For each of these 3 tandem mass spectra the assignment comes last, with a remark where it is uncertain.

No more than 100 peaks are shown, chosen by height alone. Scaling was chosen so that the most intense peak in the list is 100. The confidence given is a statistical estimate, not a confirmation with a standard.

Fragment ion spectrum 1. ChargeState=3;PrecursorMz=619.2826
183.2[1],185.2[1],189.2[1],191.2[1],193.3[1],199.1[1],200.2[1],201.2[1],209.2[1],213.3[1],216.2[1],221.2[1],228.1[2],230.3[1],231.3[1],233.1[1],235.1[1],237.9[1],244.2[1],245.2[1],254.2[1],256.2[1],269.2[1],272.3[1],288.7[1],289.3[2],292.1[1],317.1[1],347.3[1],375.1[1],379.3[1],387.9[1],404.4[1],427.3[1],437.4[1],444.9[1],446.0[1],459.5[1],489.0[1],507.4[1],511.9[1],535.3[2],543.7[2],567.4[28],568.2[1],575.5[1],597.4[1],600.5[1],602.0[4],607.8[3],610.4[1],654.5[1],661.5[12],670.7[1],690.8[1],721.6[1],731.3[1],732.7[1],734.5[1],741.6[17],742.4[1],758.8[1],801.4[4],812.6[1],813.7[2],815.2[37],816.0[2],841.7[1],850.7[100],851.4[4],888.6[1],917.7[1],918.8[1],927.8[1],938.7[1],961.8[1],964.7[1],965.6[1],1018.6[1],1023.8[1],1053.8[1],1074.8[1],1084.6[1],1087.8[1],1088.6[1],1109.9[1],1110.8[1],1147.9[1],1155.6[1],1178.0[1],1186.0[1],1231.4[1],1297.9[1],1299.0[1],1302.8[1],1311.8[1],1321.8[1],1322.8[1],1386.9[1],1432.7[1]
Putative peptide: GVAFC(+57.02)PHC(+57.02)DGPLFENK(+8.01)
Confidence: 0.90
Annotated peaks: y14(3+) (567.4), y11(2+) (661.5), y12(2+) (741.6), y13(2+) (815.2), y14(2+) (850.7)

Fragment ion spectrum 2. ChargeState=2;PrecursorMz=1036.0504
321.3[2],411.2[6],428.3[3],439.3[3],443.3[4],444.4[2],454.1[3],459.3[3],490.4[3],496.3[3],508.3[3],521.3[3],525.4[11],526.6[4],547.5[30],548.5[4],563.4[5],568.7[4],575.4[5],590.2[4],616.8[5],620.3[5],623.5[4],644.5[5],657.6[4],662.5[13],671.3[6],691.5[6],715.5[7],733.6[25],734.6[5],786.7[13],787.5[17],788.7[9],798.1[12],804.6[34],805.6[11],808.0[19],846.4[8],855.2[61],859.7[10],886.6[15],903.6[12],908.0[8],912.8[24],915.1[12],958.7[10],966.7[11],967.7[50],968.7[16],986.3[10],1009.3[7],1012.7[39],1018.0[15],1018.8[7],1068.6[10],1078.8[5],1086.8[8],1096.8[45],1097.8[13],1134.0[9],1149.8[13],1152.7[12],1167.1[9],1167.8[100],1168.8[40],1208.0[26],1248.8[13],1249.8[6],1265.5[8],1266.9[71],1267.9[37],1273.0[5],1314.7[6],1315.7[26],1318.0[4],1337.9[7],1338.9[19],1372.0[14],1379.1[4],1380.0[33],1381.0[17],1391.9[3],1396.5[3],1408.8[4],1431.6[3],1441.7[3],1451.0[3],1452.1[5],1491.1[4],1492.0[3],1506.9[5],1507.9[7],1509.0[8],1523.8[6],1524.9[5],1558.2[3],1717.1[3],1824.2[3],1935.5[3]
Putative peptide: ELVDYLADK(+8.01)DFSVNVISK(+8.01)
Confidence: 0.80
Annotated peaks: b4-H2O (439.3), b5 (620.3), b6-H2O (715.5), b6 (733.6), b6 isotope (734.6), b7-H2O (786.7), b7 (804.6), b7 isotope (805.6), y14(2+) (808.0), y16(2+) (915.1), b10-H2O or y10 (1152.7), y12 (1338.9), y13 (1452.1), b15 (1717.1)

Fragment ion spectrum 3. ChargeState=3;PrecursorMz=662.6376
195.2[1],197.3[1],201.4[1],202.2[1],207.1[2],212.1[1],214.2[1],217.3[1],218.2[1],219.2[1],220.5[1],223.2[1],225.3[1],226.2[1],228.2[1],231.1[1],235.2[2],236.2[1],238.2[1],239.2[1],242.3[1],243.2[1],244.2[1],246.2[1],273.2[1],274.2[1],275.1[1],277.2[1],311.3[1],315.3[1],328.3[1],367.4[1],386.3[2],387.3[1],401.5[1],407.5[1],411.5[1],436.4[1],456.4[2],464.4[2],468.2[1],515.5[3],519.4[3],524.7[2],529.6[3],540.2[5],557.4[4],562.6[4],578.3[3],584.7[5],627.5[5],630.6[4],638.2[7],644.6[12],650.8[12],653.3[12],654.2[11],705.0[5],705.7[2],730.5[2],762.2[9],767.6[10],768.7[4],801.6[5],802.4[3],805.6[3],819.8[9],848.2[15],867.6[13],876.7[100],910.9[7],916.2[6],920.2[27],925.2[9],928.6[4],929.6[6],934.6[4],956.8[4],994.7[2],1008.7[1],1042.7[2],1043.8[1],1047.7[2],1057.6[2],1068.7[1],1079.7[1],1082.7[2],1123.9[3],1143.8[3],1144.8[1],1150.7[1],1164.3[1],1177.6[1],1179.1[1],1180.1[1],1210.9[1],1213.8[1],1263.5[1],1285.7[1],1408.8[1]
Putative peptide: FSGGN(+0.98)NAGHTIQFGGETYK
Confidence: 0.60
Could also be: FSGGNN(+0.98)AGHTIQFGGETYK 0.35
Annotated peaks (top candidate): a2 (207.1), b11(2+) (529.6), y4 (540.2), b6 (578.3), y13(2+) (705.0), y14(2+) (762.2), y7 (801.6), y15(2+) (819.8), y16(2+) (848.2), y17-H2O(2+) (867.6), y17(2+) (876.7), y18(2+) (920.2), y8 (929.6), y10 (1143.8), y10 isotope (1144.8)

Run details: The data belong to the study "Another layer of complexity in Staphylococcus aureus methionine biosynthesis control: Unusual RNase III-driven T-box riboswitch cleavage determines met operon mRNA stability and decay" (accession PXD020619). The material is from Staphylococcus aureus subsp. aureus str. Newman. Cleaved with trypsin. MS2 resolution: low (0.5 m/z tolerance).